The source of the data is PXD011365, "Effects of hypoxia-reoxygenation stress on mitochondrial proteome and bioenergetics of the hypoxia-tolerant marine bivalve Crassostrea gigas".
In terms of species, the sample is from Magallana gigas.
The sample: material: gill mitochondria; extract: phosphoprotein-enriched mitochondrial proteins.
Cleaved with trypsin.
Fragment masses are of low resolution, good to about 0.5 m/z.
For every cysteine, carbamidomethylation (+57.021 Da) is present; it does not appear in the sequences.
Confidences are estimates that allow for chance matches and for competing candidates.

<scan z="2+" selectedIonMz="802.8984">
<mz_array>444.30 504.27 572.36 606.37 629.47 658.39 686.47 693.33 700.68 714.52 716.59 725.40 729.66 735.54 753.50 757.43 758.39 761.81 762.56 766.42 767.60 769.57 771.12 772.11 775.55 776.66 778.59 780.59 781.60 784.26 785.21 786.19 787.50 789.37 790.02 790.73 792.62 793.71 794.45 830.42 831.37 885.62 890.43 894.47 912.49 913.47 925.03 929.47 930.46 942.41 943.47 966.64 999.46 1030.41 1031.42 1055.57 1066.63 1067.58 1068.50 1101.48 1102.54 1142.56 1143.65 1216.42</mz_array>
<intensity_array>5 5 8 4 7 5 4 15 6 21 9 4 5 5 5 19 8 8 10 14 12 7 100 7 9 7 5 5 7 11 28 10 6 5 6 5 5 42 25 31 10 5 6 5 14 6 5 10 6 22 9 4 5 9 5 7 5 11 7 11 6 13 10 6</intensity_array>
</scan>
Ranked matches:
- FGALDATVHSVM(+15.99)ANR - confident
Modifications: oxidation on M12 | Precursor mass error: +2.8 ppm | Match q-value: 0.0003 | Precursor neutral mass: 1603.782 Da
Annotation:
m/z 504.27: b5
m/z 606.37: y5
m/z 658.39: b7-H2O
m/z 693.33: y6
m/z 757.43: b8-H2O
m/z 758.39: b8-H2O iso1
m/z 775.55: b8
m/z 793.71: prec-H2O++
m/z 830.42: y7
m/z 831.37: y7 iso1
m/z 894.47: b9-H2O
m/z 912.49: b9
m/z 913.47: b9 iso1
m/z 929.47: y8
m/z 930.46: y8 iso1
m/z 999.46: b10
m/z 1030.41: y9
m/z 1031.42: y9 iso1
m/z 1101.48: y10
m/z 1102.54: y10 iso1